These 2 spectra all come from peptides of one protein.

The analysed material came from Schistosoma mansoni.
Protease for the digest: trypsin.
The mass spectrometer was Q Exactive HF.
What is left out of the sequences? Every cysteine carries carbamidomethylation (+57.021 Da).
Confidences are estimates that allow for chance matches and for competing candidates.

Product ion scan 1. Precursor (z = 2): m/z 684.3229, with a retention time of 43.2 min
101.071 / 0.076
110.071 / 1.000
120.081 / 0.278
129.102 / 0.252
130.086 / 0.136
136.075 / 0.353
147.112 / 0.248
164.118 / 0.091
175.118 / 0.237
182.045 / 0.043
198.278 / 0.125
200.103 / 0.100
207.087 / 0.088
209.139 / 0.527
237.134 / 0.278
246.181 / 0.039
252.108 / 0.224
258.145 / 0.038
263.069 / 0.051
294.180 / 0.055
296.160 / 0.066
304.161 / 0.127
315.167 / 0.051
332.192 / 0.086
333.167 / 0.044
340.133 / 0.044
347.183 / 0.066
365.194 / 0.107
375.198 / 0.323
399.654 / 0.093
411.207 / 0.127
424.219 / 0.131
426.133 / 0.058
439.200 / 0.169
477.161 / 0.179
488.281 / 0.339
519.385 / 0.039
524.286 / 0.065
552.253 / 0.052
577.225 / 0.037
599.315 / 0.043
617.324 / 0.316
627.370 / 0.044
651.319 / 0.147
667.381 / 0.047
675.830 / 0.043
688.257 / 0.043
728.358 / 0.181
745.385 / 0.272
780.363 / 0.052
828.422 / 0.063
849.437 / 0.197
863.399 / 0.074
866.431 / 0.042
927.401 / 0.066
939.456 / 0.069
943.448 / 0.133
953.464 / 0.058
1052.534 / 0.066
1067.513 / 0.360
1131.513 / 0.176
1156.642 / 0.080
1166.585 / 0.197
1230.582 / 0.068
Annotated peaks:
ion	m/z
immonium H	110.071
immonium F	120.081
y1-18	129.102
y1-17	130.086
y1	147.112
a2	209.139
b2	237.134
y2	294.180
b3-18	333.167
y3-17	424.219
y4-64	524.286
b5	552.253
b6	651.319
b7	780.363
b8-64	863.399
b8	927.401
y9-64	1067.513
y9	1131.513
y10-64	1166.585
y10	1230.582
Assignment: HVNSNVEM[Oxidation]FFK
Conf.: 0.99
Probably co-isolated: QSYDMQELAER, 2+, precursor 685.31. Ions: y1 175.118, y2 304.161, y3 375.198, y4 488.281, y5 617.324, y6 745.385

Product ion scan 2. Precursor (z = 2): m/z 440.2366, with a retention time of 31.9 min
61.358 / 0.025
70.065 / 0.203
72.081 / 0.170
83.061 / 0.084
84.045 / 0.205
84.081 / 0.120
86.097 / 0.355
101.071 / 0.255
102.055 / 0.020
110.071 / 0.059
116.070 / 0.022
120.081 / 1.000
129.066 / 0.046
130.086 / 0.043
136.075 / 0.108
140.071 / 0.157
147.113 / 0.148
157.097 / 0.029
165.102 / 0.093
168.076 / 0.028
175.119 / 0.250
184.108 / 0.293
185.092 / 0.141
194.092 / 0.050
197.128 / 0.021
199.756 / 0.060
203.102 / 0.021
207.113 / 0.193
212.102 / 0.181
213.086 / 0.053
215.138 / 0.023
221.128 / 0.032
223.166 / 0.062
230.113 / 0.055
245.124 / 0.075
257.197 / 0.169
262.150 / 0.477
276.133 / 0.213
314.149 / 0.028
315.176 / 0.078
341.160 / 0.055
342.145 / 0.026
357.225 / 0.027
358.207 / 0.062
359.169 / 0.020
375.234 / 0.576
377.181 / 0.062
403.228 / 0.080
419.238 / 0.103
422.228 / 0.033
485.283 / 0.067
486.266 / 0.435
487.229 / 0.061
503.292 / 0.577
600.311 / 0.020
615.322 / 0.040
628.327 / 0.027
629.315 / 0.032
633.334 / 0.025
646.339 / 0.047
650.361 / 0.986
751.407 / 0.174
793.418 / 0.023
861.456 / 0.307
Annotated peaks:
ion	m/z
immonium Q-17	84.045
immonium L/I	86.097
a1	101.071
immonium F	120.081
y1	175.119
b2-18	212.102
b2-17	213.086
b2	230.113
y2-17	245.124
y2	262.150
FQ internal	276.133
y3-18	357.225
y3-17	358.207
b3-18	359.169
y3	375.234
b3	377.181
y4-18	485.283
y4-17	486.266
b4-18	487.229
y4	503.292
b5-18	600.311
y5-17	633.334
y5	650.361
y6	751.407
Assignment: QTFQISR
Conf.: 0.99

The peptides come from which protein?
Voltage-dependent anion-selective channel protein 1 (G4VN15).

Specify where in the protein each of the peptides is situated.
QTFQISR (95-101), HVNSNVEMFFK (120-130).

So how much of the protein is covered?
They cover 18 of 280 residues (6%).